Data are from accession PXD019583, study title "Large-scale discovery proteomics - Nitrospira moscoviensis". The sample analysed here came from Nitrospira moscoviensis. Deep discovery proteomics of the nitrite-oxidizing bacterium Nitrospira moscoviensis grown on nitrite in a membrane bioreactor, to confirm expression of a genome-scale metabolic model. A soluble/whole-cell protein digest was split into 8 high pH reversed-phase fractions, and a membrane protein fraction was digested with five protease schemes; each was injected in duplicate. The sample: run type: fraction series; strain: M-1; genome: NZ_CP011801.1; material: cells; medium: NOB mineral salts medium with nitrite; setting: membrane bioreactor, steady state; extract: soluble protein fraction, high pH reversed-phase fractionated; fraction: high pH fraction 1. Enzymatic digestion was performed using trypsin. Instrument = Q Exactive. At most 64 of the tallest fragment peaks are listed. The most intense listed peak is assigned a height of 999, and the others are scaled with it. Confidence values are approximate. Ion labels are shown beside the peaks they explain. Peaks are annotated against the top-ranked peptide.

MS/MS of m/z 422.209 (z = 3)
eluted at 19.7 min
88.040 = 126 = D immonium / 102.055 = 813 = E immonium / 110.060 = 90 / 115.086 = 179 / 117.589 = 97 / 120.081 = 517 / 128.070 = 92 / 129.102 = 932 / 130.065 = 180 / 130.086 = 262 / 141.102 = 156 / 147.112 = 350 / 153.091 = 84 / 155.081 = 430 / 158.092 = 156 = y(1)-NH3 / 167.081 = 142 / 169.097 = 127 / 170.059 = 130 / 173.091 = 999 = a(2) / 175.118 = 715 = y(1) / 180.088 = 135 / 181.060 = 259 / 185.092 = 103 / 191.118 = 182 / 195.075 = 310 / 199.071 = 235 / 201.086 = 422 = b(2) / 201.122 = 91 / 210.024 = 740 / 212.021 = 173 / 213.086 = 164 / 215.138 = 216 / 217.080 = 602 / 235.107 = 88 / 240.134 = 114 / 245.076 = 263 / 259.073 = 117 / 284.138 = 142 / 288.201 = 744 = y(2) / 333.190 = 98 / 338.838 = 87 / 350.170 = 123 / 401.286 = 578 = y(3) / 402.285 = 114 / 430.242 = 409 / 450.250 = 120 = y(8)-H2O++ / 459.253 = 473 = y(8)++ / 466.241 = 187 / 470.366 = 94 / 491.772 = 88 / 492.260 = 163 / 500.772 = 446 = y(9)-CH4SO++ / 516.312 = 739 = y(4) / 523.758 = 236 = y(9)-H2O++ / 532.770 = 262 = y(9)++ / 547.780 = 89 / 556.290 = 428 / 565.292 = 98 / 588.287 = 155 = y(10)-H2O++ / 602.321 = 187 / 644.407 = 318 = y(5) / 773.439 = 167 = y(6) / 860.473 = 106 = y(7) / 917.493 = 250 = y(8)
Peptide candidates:
1. AEM(+15.99)GSEKDLLR	99%
PTMs: oxidation on M3
Intensity explained: 44%
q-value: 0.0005
Protein match: Aconitate hydratase A (acnA, A0A0K2G845)
Protein's organism: Nitrospira moscoviensis